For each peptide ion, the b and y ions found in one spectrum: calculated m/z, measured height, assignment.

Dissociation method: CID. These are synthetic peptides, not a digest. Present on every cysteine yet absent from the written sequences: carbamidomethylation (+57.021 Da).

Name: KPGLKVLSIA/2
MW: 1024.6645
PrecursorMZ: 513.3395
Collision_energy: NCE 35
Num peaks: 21
203.139 6 y2
226.155 9 b2
290.171 2 y3
368.758 10 b7++
372.255 1 y7++
396.261 24 b4
400.766 3 y8++
403.255 12 y4
412.274 8 b8++
449.292 22 y9++
468.816 100 b9++
502.324 13 y5
524.355 5 b5
623.424 10 b6
630.419 6 y6
736.508 33 b7
743.503 2 y7
800.524 13 y8
823.540 17 b8
897.577 40 y9
936.624 2 b9

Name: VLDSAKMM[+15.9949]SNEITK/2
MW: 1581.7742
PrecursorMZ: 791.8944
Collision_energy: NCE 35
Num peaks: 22
248.160 9 y2
361.245 9 y3
486.256 18 b5
549.270 18 y9++
604.330 18 y5
611.776 27 b11++
614.351 18 b6
628.305 100 y11++
668.318 9 b12++
685.818 64 y12++
691.362 36 y6
718.842 18 b13++
742.360 45 y13++
745.391 36 b7
838.398 36 y7
892.427 18 b8
969.438 100 y8
1097.533 45 y9
1168.570 9 y10
1222.544 18 b11
1335.628 27 b12
1436.676 18 b13

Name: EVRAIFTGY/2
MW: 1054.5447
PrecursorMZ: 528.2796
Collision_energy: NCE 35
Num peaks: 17
182.081 61 y1
229.118 3 b2
239.103 82 y2
340.150 78 y3
385.219 9 b3
409.232 5 b7++
414.224 5 y7++
437.743 34 b8++
456.257 7 b4
487.219 100 y4
569.341 85 b5
600.303 4 y5
671.340 8 y6
716.409 78 b6
817.457 91 b7
827.441 13 y7
874.478 79 b8

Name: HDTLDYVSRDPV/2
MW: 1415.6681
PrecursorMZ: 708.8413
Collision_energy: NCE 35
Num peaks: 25
215.139 10 y2
253.093 26 b2
330.166 3 y3
336.687 2 y6++
354.141 6 b3
422.695 2 b7++
467.225 6 b4
486.267 5 y4
544.262 8 b9++
573.299 27 y5
582.252 34 b5
582.798 6 y10++
601.775 100 b10++
650.302 18 b11++
672.367 18 y6
745.315 9 b6
835.431 51 y7
844.384 16 b7
931.416 3 b8
950.458 36 y8
1063.542 17 y9
1087.517 8 b9
1164.589 42 y10
1202.544 48 b10
1279.616 19 y11

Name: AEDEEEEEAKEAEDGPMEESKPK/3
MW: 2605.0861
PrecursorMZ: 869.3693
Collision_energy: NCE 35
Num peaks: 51
316.114 11 b3
359.193 2 y6++
372.261 2 y3
445.157 13 b4
459.293 15 y4
473.239 21 y8++
501.750 92 y9++
559.263 11 y10++
574.199 15 b5
580.733 6 b10++
588.335 19 y5
623.785 11 y11++
645.254 9 b11++
659.303 19 y12++
680.773 9 b12++
703.242 11 b6
717.378 21 y6
723.824 23 y13++
787.872 26 y14++
802.808 100 b14++
823.391 49 y15++
831.318 21 b15++
832.284 23 b7
848.418 57 y7
879.845 9 b16++
887.912 15 y16++
945.471 28 y8
952.433 45 y17++
961.327 28 b8
1002.492 53 y9
1009.886 11 b18++
1016.954 53 y18++
1032.364 21 b9
1074.408 13 b19++
1081.476 38 y19++
1117.519 28 y10
1117.924 21 b20++
1145.997 28 y20++
1160.459 13 b10
1181.971 23 b21++
1203.510 94 y21++
1230.498 6 b22++
1246.562 11 y11
1268.032 6 y22++
1289.502 15 b11
1317.599 4 y12
1360.539 6 b12
1446.642 4 y13
1489.581 13 b13
1604.608 28 b14
1661.630 6 b15

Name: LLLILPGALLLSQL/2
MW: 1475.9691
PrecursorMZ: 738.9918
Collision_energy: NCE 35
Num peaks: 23
227.175 10 b2
260.160 3 y2
340.259 23 b3
347.193 6 y3
453.344 58 b4
460.277 6 y4
566.428 70 b5
573.361 19 y5
663.480 43 b6
686.445 23 y6
720.502 62 b7
757.482 4 y7
791.539 14 b8
814.503 1 y8
904.623 19 b9
911.556 100 y9
1017.707 14 b10
1024.640 78 y10
1130.791 10 b11
1137.724 14 y11
1217.823 6 b12
1250.808 3 y12
1345.882 4 b13

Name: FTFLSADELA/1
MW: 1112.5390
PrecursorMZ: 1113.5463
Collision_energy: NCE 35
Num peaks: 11
509.276 2 b4
518.246 2 y5
596.308 2 b5
605.278 4 y6
667.345 4 b6
718.362 3 y7
782.372 12 b7
865.430 8 y8
911.415 34 b8
966.478 4 y9
1024.499 100 b9